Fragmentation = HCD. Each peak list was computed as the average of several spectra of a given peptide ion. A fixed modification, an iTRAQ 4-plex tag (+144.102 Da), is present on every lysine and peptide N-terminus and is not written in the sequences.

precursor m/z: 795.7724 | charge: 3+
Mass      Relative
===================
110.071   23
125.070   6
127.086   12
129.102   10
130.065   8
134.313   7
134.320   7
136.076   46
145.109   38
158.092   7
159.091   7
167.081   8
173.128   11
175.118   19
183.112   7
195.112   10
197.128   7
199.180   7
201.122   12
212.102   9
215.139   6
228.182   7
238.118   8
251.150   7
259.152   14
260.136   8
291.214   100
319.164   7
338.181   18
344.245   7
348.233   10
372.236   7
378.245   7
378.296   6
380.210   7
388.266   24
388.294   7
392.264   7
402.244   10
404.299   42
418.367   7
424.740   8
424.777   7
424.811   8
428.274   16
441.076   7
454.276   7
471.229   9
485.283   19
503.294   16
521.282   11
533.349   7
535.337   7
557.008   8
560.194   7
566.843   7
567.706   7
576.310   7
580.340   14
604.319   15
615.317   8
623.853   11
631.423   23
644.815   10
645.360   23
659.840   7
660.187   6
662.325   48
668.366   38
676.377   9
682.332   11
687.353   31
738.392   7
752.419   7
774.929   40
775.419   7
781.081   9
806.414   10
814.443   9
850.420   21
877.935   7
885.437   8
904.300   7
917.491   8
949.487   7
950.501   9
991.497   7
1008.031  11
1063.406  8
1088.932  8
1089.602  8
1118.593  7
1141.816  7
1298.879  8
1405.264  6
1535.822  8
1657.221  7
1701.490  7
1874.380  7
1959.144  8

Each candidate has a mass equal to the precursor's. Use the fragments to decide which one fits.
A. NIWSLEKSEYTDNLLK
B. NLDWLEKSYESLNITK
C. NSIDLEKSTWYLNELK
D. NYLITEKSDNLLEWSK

Answer A: NIWSLEKSEYTDNLLK. Matches among the b and y ions: 10 for A, 4 for B, 6 for C and 3 for D.

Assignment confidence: 99%
What each peak is:
mz,ion
136.076,Imm-Y
145.109,cleaved tag
159.091,Imm-W
259.152,b1
291.214,y1
344.245,a2
372.236,b2
404.299,y2
580.340,b7++
623.853,b8++
631.423,y4
814.443,y11++
877.935,b12++
991.497,b14++